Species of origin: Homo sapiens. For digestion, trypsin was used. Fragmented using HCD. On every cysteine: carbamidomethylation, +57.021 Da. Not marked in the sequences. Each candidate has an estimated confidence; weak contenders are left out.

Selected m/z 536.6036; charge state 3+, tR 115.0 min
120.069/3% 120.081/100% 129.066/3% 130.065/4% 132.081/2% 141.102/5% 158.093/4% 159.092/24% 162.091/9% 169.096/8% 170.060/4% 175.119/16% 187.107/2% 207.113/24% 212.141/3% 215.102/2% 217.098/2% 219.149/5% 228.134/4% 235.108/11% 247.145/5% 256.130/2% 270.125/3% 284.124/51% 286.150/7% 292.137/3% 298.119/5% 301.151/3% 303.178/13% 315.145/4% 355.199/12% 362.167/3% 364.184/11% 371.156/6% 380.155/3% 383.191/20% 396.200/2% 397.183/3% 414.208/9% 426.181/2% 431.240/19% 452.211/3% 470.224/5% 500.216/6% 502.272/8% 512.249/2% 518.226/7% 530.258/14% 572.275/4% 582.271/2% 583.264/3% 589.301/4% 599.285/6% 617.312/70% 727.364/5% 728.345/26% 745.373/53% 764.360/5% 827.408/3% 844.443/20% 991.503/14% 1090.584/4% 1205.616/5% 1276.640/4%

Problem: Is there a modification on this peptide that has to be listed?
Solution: Negative.

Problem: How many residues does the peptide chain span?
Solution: Residues: 13.

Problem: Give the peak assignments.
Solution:
ion	m/z
y1	175.119
y2	303.178
y3	431.240
y4	617.312
y5	745.373
y6	844.443
y8	1090.584
y9	1205.616
y10	1276.640
b2	235.108
b5	518.226
b7	764.360
b9	991.503
y1-NH3	158.093
y2-NH3	286.150
y3-NH3	414.208
y5-NH3	728.345
y6-NH3	827.408
b2-H2O	217.098
b5-H2O	500.216
b6-H2O	599.285
a2	207.113
int(PA-CO)	141.102
int(PA)	169.096
int(DV-CO)	187.107
int(DV)	215.102
int(VF-CO)	219.149
int(VQ)	228.134
int(VF)	247.145
int(SPA)	256.130
int(PAD)	284.124
int(QW)	315.145
int(SPAD)	371.156
int(PADV)	383.191
int(PADVF)	530.258
imm(F)	120.081
imm(W)	159.092

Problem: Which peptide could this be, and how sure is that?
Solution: {"FSPADVFVQWQQR": "99%"}

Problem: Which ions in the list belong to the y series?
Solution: y1, y2, y3, y4, y5, y6, y8, y9 and y10.

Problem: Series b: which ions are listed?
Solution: b2, b5, b7 and b9.

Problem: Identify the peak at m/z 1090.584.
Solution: The identity of the m/z 1090.584 peak is y8: the last 8 residues (VFVQWQQR), charge 1+.